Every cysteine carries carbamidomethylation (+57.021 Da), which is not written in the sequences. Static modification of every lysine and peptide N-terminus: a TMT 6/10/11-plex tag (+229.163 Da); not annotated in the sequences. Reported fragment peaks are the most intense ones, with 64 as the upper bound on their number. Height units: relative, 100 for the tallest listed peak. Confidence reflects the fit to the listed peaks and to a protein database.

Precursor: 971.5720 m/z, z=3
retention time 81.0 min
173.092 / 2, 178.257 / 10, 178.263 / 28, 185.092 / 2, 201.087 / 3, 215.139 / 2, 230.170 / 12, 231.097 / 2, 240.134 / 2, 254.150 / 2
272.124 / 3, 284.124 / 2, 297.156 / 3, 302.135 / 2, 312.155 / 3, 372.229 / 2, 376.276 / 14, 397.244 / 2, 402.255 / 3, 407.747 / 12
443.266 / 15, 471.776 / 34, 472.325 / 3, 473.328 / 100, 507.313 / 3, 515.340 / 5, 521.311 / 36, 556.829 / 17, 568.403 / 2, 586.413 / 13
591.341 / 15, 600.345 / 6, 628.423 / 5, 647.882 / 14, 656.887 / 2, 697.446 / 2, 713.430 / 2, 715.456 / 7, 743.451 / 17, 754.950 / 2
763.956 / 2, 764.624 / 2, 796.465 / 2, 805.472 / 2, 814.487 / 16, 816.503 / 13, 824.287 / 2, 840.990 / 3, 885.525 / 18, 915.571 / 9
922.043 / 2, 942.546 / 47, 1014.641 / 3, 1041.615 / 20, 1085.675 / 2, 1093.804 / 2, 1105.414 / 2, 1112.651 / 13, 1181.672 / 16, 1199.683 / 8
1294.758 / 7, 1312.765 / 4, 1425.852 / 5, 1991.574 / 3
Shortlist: {"TALLDAAGVASLLTTAEAVVTEIPK": "99%"}
PTMs: only the fixed ones; Chemical formula: C125[13C]8H228N28[15N]2O41; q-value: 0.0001
Explained peaks:
173.092  int. TA
201.087  int. AE
215.139  int. LT
230.170  cleaved tag
231.097  int. TE
272.124  int. AEA
284.124  int. TAE-H2O
302.135  int. TAE
376.276  y1
402.255  b2
473.328  y2
515.340  b3
568.403  y3-H2O
586.413  y3
628.423  b4
697.446  y4-H2O
715.456  y4
743.451  b5
814.487  b6
816.503  y5
885.525  b7
915.571  y6
942.546  b8
1014.641  y7
1041.615  b9
1085.675  y8
1112.651  b10
1181.672  b11-H2O
1199.683  b11
1294.758  b12-H2O
1312.765  b12
1425.852  b13

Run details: Sample from Cricetulus griseus. Conditions of this sample: tmt channels: CHO-K1-IgG cells, CHL-YN-IgG cells, lung tissue (triplicates); fraction: 24. Enzymatic digestion was performed using trypsin. MS/MS on Orbitrap Fusion Lumos, fragmentation by HCD.